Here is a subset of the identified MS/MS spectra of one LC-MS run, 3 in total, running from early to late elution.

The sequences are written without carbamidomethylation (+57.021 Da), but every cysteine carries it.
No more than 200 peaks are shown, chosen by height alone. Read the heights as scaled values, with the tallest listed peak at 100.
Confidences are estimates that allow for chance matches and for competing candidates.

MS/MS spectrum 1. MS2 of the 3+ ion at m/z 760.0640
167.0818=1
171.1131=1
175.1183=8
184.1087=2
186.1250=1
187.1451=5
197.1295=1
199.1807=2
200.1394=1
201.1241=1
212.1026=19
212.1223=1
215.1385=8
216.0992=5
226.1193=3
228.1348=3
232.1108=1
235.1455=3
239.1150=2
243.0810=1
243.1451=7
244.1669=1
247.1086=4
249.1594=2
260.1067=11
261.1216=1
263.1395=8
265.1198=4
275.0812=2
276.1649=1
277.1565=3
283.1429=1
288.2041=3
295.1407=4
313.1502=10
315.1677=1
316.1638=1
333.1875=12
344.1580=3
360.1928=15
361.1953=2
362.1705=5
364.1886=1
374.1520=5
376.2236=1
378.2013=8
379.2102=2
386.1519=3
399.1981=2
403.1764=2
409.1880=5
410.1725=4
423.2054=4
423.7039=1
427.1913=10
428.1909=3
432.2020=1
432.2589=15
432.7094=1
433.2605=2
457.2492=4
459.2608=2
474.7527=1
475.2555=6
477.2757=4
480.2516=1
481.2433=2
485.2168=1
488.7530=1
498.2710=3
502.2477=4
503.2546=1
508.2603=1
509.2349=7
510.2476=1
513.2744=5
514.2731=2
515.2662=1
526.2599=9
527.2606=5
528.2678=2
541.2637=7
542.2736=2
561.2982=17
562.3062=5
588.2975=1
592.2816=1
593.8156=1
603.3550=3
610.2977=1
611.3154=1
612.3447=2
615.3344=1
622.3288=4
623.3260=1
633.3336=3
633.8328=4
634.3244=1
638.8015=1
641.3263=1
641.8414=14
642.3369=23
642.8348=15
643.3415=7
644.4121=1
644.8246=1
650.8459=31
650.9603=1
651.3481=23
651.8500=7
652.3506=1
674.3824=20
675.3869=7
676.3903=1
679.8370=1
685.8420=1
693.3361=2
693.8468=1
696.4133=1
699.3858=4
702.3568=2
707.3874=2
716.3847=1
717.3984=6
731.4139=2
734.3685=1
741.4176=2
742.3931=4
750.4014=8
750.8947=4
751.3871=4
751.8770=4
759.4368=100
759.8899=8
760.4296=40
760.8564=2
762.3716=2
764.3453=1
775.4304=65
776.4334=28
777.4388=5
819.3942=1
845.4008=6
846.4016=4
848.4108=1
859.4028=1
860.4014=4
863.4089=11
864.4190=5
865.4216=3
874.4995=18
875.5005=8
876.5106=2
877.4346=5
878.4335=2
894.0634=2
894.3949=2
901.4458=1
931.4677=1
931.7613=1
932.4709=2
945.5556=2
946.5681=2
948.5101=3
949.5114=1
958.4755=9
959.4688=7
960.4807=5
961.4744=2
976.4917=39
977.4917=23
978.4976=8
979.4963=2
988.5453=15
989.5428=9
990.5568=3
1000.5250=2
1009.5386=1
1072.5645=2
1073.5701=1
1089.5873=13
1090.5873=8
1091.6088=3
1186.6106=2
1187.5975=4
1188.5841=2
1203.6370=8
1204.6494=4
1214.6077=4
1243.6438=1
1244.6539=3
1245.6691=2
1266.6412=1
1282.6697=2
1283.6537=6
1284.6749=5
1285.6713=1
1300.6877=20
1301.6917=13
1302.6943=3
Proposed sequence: VCNKPYTIPNTNVTLEVGTR as its M+2 isotope (99%)
Modified residues: only the fixed ones; Formula: C98H162N28O32S; Calculated monoisotopic mass: 2275.1631 Da; Matched intensity: 65%; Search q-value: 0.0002
Fragment matches:
y1	175.1183
y2	276.1649
y3	333.1875
y4	432.2589
y5	561.2982
y6	674.3824
y7	775.4304
y8	874.4995
y9	988.5453
y10	1089.5873
y11	1203.6370
y12	1300.6877
y12^2	650.8459
y13^2	707.3874
b2	260.1067
b3	374.1520
b4	502.2477
b6	762.3716
b7	863.4089
b7^2	432.2020
b8	976.4917
b8^2	488.7530
b10	1187.5975
b11^2	644.8246
b13^2	751.3871
y3-17	316.1638
y7-18^2	379.2102
y10-17	1072.5645
y11-17	1186.6106
y11-17^2	593.8156
y12-18	1282.6697
y12-17	1283.6537
y12-18^2	641.8414
y12-17^2	642.3369
y18-17^2	1000.5250
b4-17	485.2168
b7-18	845.4008
b7-18^2	423.2054
b8-18	958.4755
b12-17^2	693.3361
a2	232.1108
a6	734.3685
PN-28 internal	184.1087
TI-28 internal	187.1451
TI-18 internal	197.1295
VT internal	201.1241
PN internal	212.1026
TI internal	215.1385
NT internal	216.0992
NK internal	243.1451
YT-18 internal	247.1086
PY internal	261.1216
YT internal	265.1198
CN internal	275.0812
PNT-18 internal	295.1407
PNT internal	313.1502
TNV internal	315.1677
PYT-18 internal	344.1580
YTI-18 internal	360.1928
PYT internal	362.1705
YTI internal	378.2013
CNK internal	403.1764
PNTN internal	427.1913
PYTI internal	475.2555
PNTNV internal	526.2599
YTI-18 internal 13C	361.1953
b7-18^2 13C	423.7039
PNTN internal 13C	428.1909
y4 13C	433.2605
b4 13C	503.2546
PNTNV internal 13C	527.2606
PNTNV internal 13C2	528.2678
y5 13C	562.3062
y12-17^2 13C	642.8348
y12-17^2 13C2	643.3415
y12^2 13C	651.3481
y12^2 13C2	651.8500
y12^2 13C3	652.3506
y6 13C	675.3869
y6 13C2	676.3903
y7 13C	776.4334
y7 13C2	777.4388
b7-18 13C	846.4016
b7 13C	864.4190
b7 13C2	865.4216
y8 13C	875.5005
y8 13C2	876.5106
b8 13C	977.4917
b8 13C2	978.4976
b8 13C3	979.4963
y9 13C	989.5428
y10-17 13C	1073.5701
y10 13C	1090.5873
y11 13C	1204.6494
y12 13C	1301.6917
y12 13C2	1302.6943

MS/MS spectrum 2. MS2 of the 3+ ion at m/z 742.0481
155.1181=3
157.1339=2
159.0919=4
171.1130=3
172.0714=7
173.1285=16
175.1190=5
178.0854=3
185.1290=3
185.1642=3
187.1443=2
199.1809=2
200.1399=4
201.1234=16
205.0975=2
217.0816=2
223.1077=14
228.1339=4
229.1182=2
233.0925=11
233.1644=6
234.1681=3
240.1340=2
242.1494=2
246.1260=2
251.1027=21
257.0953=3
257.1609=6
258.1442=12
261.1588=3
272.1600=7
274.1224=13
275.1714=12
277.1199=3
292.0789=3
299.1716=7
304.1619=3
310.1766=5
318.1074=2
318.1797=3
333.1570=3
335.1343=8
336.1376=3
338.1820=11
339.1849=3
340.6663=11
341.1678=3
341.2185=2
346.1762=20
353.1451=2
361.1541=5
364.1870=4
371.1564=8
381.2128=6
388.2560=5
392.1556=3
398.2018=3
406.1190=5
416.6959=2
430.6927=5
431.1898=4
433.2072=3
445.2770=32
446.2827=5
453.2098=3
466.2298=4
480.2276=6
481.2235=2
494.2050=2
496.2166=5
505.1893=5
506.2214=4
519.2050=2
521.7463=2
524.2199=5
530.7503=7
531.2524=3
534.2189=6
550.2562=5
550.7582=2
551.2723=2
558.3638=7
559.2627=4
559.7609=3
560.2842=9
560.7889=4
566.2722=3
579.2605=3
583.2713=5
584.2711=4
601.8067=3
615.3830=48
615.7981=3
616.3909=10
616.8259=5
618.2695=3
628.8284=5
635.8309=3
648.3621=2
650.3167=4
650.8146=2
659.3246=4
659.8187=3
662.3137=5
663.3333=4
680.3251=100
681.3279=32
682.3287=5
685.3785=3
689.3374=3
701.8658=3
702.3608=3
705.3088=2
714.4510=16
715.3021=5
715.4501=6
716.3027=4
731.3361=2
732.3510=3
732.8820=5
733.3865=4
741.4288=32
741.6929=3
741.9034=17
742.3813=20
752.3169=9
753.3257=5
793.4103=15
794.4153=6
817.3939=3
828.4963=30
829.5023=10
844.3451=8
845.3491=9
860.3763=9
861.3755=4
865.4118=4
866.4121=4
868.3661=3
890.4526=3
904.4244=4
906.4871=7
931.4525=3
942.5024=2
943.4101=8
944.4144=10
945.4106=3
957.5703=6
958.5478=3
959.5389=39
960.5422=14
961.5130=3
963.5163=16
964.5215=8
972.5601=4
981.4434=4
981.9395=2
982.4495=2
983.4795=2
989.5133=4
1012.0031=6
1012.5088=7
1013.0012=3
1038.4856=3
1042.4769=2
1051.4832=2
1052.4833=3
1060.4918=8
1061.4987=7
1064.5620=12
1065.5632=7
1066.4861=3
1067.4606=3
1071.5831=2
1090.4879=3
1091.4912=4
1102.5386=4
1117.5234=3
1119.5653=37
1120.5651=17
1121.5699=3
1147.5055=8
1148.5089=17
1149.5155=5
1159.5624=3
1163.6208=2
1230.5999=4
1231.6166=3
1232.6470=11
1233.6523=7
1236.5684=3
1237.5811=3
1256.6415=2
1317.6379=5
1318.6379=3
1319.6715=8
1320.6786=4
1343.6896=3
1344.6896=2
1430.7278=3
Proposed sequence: LSPDGKGEFEVTGLIPGSEYK as its M+1 isotope (99%)
Modified residues: none; Formula: C100H155N23O34; Calculated monoisotopic mass: 2222.1107 Da; Matched intensity: 28%; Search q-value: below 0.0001
Fragment matches:
y2	310.1766
y5	583.2713
y6	680.3251
y6^2	340.6663
y7	793.4103
y8	906.4871
y9	963.5163
y10	1064.5620
y11	1163.6208
y19^2	1012.0031
b2	201.1234
b9	931.4525
b9^2	466.2298
b10	1060.4918
b10^2	530.7503
b11	1159.5624
b13	1317.6379
b13^2	659.3246
b14	1430.7278
y6-18	662.3137
b10-18	1042.4769
b10-18^2	521.7463
b13-18^2	650.3167
a2	173.1285
VTG-18 internal	240.1340
VTG internal	258.1442
TGL internal	272.1600
PGSE internal	371.1564
PDGK internal	398.2018
PGSEY internal	534.2189
PDGKGE internal	584.2711
y6^2 13C	341.1678
b10^2 13C	531.2524
b13-18^2 13C	650.8146
y6 13C	681.3279
y6 13C2	682.3287
y7 13C	794.4153
y9 13C	964.5215
y19^2 13C	1012.5088
b10 13C	1061.4987
y10 13C	1065.5632
b13 13C	1318.6379

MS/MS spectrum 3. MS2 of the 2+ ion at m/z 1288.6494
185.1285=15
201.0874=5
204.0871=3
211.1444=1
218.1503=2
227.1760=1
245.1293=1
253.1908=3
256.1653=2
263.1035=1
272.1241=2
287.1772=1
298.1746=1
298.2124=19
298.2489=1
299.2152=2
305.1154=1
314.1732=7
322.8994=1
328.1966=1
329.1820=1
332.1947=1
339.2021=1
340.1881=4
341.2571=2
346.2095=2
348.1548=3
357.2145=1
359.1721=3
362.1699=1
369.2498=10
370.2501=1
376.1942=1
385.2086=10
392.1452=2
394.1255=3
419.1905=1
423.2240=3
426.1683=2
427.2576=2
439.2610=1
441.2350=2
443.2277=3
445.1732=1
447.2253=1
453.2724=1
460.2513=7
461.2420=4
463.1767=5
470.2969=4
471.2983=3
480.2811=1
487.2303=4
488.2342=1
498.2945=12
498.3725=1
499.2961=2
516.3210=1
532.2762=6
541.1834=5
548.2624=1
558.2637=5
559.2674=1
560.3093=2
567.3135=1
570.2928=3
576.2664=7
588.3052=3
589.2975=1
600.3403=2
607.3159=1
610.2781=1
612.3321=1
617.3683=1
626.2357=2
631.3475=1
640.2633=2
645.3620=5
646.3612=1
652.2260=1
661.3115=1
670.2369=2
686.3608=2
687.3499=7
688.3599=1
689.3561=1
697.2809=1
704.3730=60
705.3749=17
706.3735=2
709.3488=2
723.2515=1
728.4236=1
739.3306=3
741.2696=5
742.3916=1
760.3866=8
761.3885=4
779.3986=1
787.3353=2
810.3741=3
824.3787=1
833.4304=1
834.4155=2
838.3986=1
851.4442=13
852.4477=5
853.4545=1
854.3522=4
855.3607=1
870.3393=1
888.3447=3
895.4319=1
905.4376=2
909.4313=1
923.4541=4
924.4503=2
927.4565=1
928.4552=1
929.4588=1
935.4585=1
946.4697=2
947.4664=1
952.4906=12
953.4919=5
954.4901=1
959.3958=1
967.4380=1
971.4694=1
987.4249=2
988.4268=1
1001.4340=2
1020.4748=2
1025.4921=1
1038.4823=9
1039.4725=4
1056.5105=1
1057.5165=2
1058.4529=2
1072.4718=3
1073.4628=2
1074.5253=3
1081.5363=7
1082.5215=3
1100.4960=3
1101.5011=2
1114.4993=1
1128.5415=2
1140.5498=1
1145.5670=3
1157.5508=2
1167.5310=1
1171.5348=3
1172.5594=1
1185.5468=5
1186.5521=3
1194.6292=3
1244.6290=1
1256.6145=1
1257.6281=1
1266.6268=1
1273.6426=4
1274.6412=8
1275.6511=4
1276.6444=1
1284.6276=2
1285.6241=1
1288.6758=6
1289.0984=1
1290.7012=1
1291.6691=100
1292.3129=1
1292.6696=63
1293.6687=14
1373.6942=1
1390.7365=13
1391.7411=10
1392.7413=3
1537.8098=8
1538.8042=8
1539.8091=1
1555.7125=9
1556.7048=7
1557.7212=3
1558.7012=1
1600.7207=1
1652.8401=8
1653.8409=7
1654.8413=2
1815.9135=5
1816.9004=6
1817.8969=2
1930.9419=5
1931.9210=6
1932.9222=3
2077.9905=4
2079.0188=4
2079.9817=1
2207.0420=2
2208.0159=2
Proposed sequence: AILAEFDYDFVPLETFPFNQAK as its M+1 isotope (99%)
Modified residues: none; Formula: C124H175N25O35; Calculated monoisotopic mass: 2574.2682 Da; Matched intensity: 72%; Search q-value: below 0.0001
Fragment matches:
y2	218.1503
y3	346.2095
y4	460.2513
y5	607.3159
y6	704.3730
y7	851.4442
y8	952.4906
y9	1081.5363
y10	1194.6292
y11	1291.6691
y12	1390.7365
y13	1537.8098
y14	1652.8401
y15	1815.9135
y16	1930.9419
y17	2077.9905
y18	2207.0420
b2	185.1285
b3	298.2124
b4	369.2498
b5	498.2945
b6	645.3620
b7	760.3866
b8	923.4541
b9	1038.4823
b10	1185.5468
b11	1284.6276
y3-18	328.1966
y3-17	329.1820
y4-17	443.2277
y6-17	687.3499
y7-17	834.4155
y8-17	935.4585
y11-17	1274.6412
b5-18	480.2811
b8-18	905.4376
b9-18	1020.4748
b10-18	1167.5310
a4	341.2571
a5	470.2969
a6	617.3683
a10	1157.5508
a11	1256.6145
AE internal	201.0874
PL internal	211.1444
IL internal	227.1760
FP internal	245.1293
FD internal	263.1035
LAE internal	314.1732
PLE internal	340.1881
AEF internal	348.1548
PFN internal	359.1721
DFV internal	362.1699
EFD internal	392.1452
DYD internal	394.1255
FDY internal	426.1683
ILAE internal	427.2576
PLET internal	441.2350
LAEF internal	461.2420
PFNQ internal	487.2303
PLETF internal	588.3052
b3 13C	299.2152
b4 13C	370.2501
PFNQ internal 13C	488.2342
b5 13C	499.2961
b6 13C	646.3612
y6 13C	705.3749
y6 13C2	706.3735
b7 13C	761.3885
y7 13C	852.4477
y7 13C2	853.4545
b8 13C	924.4503
y8 13C	953.4919
y8 13C2	954.4901
b10 13C	1186.5521
a11 13C	1257.6281
y11-17 13C	1275.6511
y11-17 13C2	1276.6444
b11 13C	1285.6241
y11 13C	1292.6696
y11 13C2	1293.6687
y12 13C	1391.7411
y12 13C2	1392.7413
y13 13C	1538.8042
y13 13C2	1539.8091
y14 13C	1653.8409
y14 13C2	1654.8413

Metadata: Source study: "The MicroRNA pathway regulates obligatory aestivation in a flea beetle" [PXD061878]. Sample organism: Psylliodes chrysocephalus. Whole bodies of four females pooled, urea/thiourea extraction, chloroform/methanol precipitation, trypsin digestion in RapiGest, C18 StageTip cleanup; nano-LC reversed phase on Q Exactive HF, data-dependent top-10 HCD, label-free quantification in MaxQuant. Conditions of this sample: material: whole body, adult females (pool of 4). The digest was prepared with trypsin. These are HCD spectra.